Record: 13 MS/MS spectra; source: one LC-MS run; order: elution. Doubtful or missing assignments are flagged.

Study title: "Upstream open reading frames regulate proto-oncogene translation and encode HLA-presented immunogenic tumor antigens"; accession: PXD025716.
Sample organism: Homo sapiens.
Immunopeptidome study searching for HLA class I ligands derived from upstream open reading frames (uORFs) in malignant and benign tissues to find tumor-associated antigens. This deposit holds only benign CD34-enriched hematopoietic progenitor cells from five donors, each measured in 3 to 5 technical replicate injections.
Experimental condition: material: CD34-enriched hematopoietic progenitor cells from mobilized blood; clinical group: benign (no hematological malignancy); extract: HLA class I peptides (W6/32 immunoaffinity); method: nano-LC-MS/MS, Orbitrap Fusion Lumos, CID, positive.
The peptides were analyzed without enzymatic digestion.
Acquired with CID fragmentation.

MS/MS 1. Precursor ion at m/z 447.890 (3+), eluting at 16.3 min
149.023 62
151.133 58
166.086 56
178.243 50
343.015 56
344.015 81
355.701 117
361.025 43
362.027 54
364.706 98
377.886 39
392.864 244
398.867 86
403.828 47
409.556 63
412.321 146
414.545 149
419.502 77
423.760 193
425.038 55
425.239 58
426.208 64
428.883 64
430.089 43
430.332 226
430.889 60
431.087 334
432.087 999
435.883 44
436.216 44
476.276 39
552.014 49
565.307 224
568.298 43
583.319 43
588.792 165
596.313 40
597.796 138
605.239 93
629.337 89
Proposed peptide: no reliable match
Observed mass: 1340.648 Da

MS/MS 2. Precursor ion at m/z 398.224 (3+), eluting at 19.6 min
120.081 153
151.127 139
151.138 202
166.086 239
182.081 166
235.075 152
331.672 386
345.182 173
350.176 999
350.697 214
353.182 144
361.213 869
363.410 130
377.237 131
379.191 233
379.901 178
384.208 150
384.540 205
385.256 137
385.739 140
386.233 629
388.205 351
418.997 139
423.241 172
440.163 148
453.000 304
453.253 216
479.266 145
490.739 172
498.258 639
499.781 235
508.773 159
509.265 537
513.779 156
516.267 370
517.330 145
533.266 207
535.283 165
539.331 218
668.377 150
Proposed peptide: none found
Observed mass: 1191.650 Da

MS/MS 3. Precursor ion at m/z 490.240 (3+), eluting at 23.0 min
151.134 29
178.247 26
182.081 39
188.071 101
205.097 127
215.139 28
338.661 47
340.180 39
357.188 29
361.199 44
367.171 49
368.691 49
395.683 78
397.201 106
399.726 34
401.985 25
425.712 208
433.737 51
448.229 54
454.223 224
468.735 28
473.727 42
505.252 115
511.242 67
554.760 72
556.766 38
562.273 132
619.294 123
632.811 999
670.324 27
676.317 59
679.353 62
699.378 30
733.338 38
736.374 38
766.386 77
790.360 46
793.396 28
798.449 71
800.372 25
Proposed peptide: REAPGPAGGGGGGSRW (prob. 0.98)
Cleavages seen: 10 of 15 | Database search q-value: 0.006 | Observed mass: 1467.698 Da
Explained peaks:
151.134 29 unknown
178.247 26 unknown
182.081 39 unknown
188.071 101 unknown
205.097 127 y1
215.139 28 unknown
338.661 47 y7++
340.180 39 b7++
357.188 29 b3
361.199 44 y2
367.171 49 y8++
368.691 49 b8++
395.683 78 y9++
397.201 106 b9++
399.726 34 unknown
401.985 25 unknown
425.712 208 b10++
433.737 51 unknown
448.229 54 y3
454.223 224 b11++
468.735 28 unknown
473.727 42 b12-H2O++
505.252 115 y4
511.242 67 b13++
554.760 72 b14++
556.766 38 y13++
562.273 132 y5
619.294 123 y6
632.811 999 b15++
670.324 27 unknown
676.317 59 y7
679.353 62 b7
699.378 30 unknown
733.338 38 y8
736.374 38 b8
766.386 77 unknown
790.360 46 y9
793.396 28 b9
798.449 71 unknown
800.372 25 unknown

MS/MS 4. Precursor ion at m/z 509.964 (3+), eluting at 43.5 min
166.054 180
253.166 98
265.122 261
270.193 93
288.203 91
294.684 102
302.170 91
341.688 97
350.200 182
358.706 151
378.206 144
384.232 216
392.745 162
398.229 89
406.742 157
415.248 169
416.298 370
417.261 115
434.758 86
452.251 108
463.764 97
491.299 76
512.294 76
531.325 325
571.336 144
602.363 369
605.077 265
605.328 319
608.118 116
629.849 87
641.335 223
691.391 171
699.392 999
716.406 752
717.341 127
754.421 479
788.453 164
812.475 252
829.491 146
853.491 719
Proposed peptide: LRFPGQLNADLRK (prob. 0.99)
Cleavages seen: 9 of 12 | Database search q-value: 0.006 | Observed mass: 1526.870 Da
Explained peaks:
166.054 180 unknown
253.166 98 b2-NH3
265.122 261 unknown
270.193 93 b2
288.203 91 unknown
294.684 102 unknown
302.170 91 unknown
341.688 97 b6-NH3++
350.200 182 b6++
358.706 151 y6++
378.206 144 unknown
384.232 216 unknown
392.745 162 unknown
398.229 89 b7-NH3++
406.742 157 b7++
415.248 169 y7++
416.298 370 y3
417.261 115 b3
434.758 86 unknown
452.251 108 unknown
463.764 97 b8++
491.299 76 unknown
512.294 76 unknown
531.325 325 y4
571.336 144 b5
602.363 369 y5
605.077 265 unknown
605.328 319 unknown
608.118 116 unknown
629.849 87 y11++
641.335 223 unknown
691.391 171 b12++
699.392 999 b6
716.406 752 y6
717.341 127 unknown
754.421 479 unknown
788.453 164 unknown
812.475 252 b7
829.491 146 y7
853.491 719 unknown

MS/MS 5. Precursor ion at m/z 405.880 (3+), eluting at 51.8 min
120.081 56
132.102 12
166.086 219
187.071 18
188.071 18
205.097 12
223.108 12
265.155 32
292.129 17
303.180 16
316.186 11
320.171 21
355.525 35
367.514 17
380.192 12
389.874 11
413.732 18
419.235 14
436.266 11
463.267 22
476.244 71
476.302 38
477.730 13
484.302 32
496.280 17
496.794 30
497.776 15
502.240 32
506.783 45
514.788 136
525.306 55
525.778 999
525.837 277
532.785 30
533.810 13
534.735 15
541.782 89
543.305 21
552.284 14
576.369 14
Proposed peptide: no confident match
Observed mass: 1214.618 Da

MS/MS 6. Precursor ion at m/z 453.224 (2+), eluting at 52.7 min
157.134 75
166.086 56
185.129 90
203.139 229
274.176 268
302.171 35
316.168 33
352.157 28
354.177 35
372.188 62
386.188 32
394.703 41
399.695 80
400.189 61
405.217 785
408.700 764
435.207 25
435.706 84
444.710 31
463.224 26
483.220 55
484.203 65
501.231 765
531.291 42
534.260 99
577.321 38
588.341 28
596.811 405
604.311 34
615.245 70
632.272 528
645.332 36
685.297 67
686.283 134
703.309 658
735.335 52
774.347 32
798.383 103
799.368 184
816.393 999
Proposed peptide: TGDNLMALA (prob. 0.95)
Cleavages seen: 4 of 8 | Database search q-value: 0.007 | Observed mass: 904.433 Da
Explained peaks:
157.134 75 unknown
166.086 56 unknown
185.129 90 y2-H2O
203.139 229 y2
274.176 268 y3
302.171 35 unknown
316.168 33 int(LMA)
352.157 28 unknown
354.177 35 unknown
372.188 62 unknown
386.188 32 unknown
394.703 41 unknown
399.695 80 unknown
400.189 61 unknown
405.217 785 y4
408.700 764 unknown
435.207 25 unknown
435.706 84 unknown
444.710 31 precursor-NH3++
463.224 26 unknown
483.220 55 b5-H2O
484.203 65 b5-NH3
501.231 765 b5
531.291 42 unknown
534.260 99 unknown
577.321 38 unknown
588.341 28 unknown
596.811 405 unknown
604.311 34 unknown
615.245 70 b6-NH3
632.272 528 b6
645.332 36 unknown
685.297 67 b7-H2O
686.283 134 b7-NH3
703.309 658 b7
735.335 52 unknown
774.347 32 unknown
798.383 103 b8-H2O
799.368 184 b8-NH3
816.393 999 b8

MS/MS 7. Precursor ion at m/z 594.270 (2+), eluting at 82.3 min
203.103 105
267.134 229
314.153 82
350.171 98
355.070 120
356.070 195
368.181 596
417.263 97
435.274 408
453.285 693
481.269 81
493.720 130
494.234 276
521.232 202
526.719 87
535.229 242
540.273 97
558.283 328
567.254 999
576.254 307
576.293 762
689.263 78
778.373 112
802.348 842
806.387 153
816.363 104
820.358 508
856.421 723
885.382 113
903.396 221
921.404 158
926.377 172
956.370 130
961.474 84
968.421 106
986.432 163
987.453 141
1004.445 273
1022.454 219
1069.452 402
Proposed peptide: unknown
Observed mass: 1186.525 Da

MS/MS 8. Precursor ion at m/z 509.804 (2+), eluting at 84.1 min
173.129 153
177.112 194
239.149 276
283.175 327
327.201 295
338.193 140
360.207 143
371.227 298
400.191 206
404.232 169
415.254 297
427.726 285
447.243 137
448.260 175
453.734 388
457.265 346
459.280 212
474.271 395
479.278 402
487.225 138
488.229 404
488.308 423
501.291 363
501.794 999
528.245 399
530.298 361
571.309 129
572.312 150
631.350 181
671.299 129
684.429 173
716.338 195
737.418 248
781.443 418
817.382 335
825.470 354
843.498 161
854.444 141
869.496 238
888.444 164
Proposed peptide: unassigned
Observed mass: 1017.593 Da

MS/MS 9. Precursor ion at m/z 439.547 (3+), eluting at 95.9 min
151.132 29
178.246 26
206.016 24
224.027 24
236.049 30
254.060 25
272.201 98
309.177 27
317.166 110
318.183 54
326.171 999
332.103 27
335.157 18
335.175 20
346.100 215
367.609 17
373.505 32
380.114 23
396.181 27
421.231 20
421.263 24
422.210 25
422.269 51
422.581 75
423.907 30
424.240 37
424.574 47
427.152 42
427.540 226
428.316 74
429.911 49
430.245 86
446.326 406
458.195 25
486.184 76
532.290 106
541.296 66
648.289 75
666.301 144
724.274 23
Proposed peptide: no confident match
Observed mass: 1315.619 Da

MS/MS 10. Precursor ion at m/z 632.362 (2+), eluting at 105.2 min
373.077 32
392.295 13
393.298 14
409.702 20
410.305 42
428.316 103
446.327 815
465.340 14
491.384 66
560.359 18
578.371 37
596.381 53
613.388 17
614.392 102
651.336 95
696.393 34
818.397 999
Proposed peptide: unknown
Observed mass: 1262.709 Da

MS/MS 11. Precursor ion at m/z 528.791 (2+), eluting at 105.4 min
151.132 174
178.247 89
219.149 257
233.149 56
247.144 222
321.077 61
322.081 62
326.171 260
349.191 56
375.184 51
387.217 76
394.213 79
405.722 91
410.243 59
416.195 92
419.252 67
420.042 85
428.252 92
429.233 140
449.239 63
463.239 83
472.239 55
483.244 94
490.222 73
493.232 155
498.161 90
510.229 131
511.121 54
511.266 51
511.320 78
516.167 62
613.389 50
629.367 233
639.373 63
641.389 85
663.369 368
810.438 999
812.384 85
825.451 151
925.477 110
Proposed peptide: unidentified
Observed mass: 1055.567 Da

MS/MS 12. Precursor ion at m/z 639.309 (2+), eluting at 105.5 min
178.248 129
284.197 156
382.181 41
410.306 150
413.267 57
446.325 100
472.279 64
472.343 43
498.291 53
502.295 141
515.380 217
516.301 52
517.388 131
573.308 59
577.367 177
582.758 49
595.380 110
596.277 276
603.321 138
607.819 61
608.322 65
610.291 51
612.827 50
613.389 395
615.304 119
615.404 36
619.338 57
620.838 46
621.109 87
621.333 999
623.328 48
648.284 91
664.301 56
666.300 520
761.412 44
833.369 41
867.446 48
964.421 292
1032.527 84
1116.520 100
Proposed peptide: unidentified
Observed mass: 1276.603 Da

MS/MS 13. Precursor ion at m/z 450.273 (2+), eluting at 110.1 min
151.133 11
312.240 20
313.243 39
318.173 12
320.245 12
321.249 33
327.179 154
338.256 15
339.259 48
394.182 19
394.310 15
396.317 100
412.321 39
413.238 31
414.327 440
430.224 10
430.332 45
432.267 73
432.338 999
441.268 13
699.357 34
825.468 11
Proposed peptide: not identified
Observed mass: 898.531 Da